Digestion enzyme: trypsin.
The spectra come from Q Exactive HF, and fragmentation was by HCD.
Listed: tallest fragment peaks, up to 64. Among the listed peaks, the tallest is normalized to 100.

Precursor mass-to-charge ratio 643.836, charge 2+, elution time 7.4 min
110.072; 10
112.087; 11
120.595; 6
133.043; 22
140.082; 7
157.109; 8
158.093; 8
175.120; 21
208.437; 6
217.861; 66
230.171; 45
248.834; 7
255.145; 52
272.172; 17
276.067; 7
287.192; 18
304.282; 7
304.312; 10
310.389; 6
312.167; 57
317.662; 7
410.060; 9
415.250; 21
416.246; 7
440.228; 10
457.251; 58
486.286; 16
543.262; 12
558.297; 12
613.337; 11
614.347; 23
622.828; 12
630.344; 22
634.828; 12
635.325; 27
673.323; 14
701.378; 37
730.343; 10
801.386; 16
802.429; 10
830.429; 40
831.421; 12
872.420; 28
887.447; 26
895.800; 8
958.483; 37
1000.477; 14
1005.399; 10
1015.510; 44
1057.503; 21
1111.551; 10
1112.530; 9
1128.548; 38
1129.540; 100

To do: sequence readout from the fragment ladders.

Neutral precursor mass: 1285.657 Da, from m/z 643.836 at charge 2+.

Take water plus a proton (19.018) as the start and read the y series from the C-terminus:
y1 175.120: +156.102 = R
y2 272.172: +97.052 = P
y(n) 457.251: +185.079 = maybe A + N, or G + Q; order not shown
y(n) 673.323: +216.072 = maybe D + T, or E + S; order not shown
y(n) 801.386: +128.063 = Q
y(n) 872.420: +71.034 = A
y(n) 1000.477: +128.057 = Q
From the last y ion to the intact peptide (MH+): 286.19 = G with the terminal +229.16

From a start of one proton (1.007), the b ions read from the N-terminal end:
b1 287.192: +286.185 = G with the terminal +229.16
b2 415.250: +128.058 = Q
b3 486.286: +71.036 = A
b4 614.347: +128.061 = Q
b5 701.378: +87.031 = S
b6 830.429: +129.051 = E
b7 887.447: +57.018 = G
b8 958.483: +71.036 = A
b9 1015.510: +57.027 = G
Whole peptide (MH+, less water) minus the last b ion: 253.14 = maybe P + R; order not shown

The assignment is (tmt)-GQAQSEGAGPR, and calculation gives its mass as 1285.658 Da.

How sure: secure
Explained peaks:
m/z 175.120: y1
m/z 272.172: y2
m/z 457.251: y5
m/z 673.323: y7
m/z 801.386: y8
m/z 872.420: y9
m/z 1000.477: y10
m/z 287.192: b1
m/z 415.250: b2
m/z 486.286: b3
m/z 614.347: b4
m/z 701.378: b5
m/z 830.429: b6
m/z 887.447: b7
m/z 958.483: b8
m/z 1015.510: b9
m/z 157.109: y1-H2O
m/z 158.093: y1-NH3
m/z 255.145: y2-NH3
m/z 312.167: y3-NH3
m/z 440.228: y5-NH3
m/z 802.429: a6
m/z 634.828: precursor-H2O(2+)
m/z 635.325: precursor-NH3(2+)
m/z 112.087: imm. R-NH3
m/z 230.171: cleaved tag